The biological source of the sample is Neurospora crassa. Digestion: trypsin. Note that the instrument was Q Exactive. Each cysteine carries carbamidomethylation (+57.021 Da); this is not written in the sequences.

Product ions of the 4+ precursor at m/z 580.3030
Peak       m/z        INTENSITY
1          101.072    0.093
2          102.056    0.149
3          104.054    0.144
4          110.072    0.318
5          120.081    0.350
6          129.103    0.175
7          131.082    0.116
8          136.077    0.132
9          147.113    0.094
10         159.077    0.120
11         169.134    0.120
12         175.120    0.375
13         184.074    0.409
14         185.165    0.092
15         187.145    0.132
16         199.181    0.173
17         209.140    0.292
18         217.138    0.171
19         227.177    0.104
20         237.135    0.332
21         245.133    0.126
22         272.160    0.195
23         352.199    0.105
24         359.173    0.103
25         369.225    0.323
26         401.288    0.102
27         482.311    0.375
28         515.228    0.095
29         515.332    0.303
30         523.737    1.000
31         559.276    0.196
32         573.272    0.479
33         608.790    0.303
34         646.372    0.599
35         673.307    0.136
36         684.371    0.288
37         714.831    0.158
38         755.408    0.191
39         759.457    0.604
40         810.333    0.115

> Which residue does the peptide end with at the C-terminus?
R, that is, arginine.

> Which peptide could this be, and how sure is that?
#1 HVVTGHNADDVAETILMNLLR: 99%

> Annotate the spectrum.
imm. E = 102.056; imm. M = 104.054; imm. H = 110.072; internal TG-CO = 131.082; internal TG = 159.077; y1 = 175.120; internal IL-CO = 199.181; a2 = 209.140; internal LM-CO = 217.138; internal IL = 227.177; b2 = 237.135; internal LM = 245.133; internal LMN = 359.173; y3 = 401.288; b10-NH3^2 = 515.228; y4 = 515.332; b10^2 = 523.737; b11^2 = 573.272; b12^2 = 608.790; y5 = 646.372; b13^2 = 673.307; b14-H2O^2 = 714.831; y6 = 759.457

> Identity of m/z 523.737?
For m/z 523.737, the assignment is b10^2: the first 10 residues (HVVTGHNADD), charge 2+.

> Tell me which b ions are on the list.
b2, b10, b11, b12 and b13.